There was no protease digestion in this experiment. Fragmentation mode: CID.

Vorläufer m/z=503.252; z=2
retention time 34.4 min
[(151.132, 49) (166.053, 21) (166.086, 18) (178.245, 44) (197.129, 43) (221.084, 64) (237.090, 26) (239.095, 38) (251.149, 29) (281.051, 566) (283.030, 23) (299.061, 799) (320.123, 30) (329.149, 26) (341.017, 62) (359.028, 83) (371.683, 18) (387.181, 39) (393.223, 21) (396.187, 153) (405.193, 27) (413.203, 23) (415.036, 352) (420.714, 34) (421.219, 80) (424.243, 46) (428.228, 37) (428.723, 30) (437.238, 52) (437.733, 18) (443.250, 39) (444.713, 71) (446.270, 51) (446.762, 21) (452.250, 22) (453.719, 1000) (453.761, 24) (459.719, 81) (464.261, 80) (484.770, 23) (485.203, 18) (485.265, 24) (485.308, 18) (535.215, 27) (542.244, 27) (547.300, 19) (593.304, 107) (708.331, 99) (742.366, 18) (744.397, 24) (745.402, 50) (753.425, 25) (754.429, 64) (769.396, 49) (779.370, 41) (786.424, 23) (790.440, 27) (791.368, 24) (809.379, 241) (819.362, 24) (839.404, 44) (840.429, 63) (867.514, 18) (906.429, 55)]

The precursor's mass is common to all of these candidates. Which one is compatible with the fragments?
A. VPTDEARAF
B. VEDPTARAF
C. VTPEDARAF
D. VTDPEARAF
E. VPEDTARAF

Option A: VPTDEARAF.

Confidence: 99%
Interpreted peaks:
y1	166.086
y3	393.223
y4	464.261
y5	593.304
y6	708.331
y7	809.379
y7^2+	405.193
y8	906.429
y8^2+	453.719
b2	197.129
b4	413.203
b5	542.244
b8	840.429
b8^2+	420.714
y7-18	791.368
y7-18^2+	396.187
y8-18^2+	444.713
internal-EARA	428.228